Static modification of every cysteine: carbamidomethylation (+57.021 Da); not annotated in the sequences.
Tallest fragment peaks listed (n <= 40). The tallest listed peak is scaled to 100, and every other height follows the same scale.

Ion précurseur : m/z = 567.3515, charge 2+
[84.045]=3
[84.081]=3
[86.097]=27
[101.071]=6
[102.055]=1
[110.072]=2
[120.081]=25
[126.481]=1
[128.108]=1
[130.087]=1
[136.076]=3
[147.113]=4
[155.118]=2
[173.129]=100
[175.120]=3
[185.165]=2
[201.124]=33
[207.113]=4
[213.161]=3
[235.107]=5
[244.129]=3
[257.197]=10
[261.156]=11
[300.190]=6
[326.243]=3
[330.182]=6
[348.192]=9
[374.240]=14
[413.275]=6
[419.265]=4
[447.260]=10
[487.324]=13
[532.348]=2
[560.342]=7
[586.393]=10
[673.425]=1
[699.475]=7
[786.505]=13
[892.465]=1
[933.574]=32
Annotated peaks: 147.11 -> y1 | 673.43 -> y6 | 786.51 -> y7 | 933.57 -> y8 | 201.12 -> b2 | 348.19 -> b3 | 130.09 -> y1-17 | 257.20 -> y2-18 | 330.18 -> b3-18 | 173.13 -> a2 | 207.11 -> int(SF-28) | 235.11 -> int(SF) | 84.05 -> immonium E-18 | 84.08 -> immonium K-17 | 86.10 -> immonium L/I | 102.06 -> immonium E | 120.08 -> immonium F
Possible peptides:
- LSFLEAVVKK, fairly confident, 90%
Precursor error: +2.5 ppm
Share of listed intensity explained: 70%
Protein: PCI domain-containing protein (SMACR_03510, A0A8S8ZHX5)
Location: 95-104
Stretches of unproven order: L1-S2, E5-K9

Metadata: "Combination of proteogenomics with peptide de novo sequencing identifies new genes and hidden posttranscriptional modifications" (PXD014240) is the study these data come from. Sample organism: Sordaria macrospora. Sample details: strain: R19027 (wild type); genotype: wild type; genome: PRJNA391581; material: mycelium; time: 7 days; medium: BMM liquid medium; method: trypsin digestion, pH 8. Proteins were digested with trypsin.